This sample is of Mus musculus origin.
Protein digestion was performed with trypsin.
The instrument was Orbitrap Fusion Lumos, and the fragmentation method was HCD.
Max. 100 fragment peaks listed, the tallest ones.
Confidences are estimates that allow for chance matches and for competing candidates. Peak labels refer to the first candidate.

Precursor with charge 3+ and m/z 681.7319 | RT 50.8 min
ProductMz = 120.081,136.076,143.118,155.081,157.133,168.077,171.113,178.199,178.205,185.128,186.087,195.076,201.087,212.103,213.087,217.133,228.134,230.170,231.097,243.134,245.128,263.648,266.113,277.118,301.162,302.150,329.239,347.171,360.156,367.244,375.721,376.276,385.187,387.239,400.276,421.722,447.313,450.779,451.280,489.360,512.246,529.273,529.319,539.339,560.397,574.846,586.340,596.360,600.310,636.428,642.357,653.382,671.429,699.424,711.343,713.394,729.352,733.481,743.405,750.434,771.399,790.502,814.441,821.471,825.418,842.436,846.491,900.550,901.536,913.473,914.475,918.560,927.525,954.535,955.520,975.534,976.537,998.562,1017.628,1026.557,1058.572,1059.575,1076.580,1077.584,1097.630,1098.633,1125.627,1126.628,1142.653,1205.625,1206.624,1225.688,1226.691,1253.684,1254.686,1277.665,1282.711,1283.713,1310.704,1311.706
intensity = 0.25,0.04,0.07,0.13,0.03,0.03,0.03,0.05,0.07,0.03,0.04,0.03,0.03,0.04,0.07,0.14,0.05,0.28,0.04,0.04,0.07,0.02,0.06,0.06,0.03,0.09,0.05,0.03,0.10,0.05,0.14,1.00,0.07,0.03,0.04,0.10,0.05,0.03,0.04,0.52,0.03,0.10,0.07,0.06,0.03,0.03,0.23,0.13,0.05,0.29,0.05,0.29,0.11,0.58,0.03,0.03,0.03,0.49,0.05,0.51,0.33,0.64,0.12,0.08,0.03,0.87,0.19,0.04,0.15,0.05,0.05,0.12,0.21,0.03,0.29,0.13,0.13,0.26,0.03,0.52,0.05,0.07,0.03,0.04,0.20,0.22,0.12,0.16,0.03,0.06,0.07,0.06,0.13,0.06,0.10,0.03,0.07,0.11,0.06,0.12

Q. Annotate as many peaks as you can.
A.
mz,ion
376.276,y1 +K(+229.16)
489.360,y2 +I
636.428,y3 +F
733.481,y4 +P
367.244,y4++
790.502,y5 +G
918.560,y6 +Q
1017.628,y7 +V
301.162,b3 +GSR
529.273,b5 +VE
642.357,b6 +I
771.399,b7 +E
842.436,b8 +A
421.722,b8++
955.520,b9 +I
1026.557,b10 +A
1125.627,b11 +V
1253.684,b12 +Q
1310.704,b13 +G
387.239,y5-NH3++
901.536,y6-NH3
512.246,b5-NH3
825.418,b8-NH3
743.405,a7
814.441,a8
927.525,a9
998.562,a10
1097.630,a11
1225.688,a12
1282.711,a13
143.118,internal AV-CO
155.081,internal GP
157.133,internal AI-CO
171.113,internal AV
185.128,internal AI
186.087,internal QG
201.087,internal EA
217.133,internal PF-CO
228.134,internal VQ
243.134,internal EI
245.128,internal PF
302.150,internal GPF
120.081,Imm-F
230.170,tag ion
1098.633,a11 isotope
1126.628,b11 isotope
1283.713,a13 isotope

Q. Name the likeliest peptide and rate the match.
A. GSRVEIEAIAVQGPFIK(+229.16), probability 99%

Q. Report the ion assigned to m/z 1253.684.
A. m/z 1253.684 represents b12, namely the first 12 residues (GSRVEIEAIAVQ), charge 1+.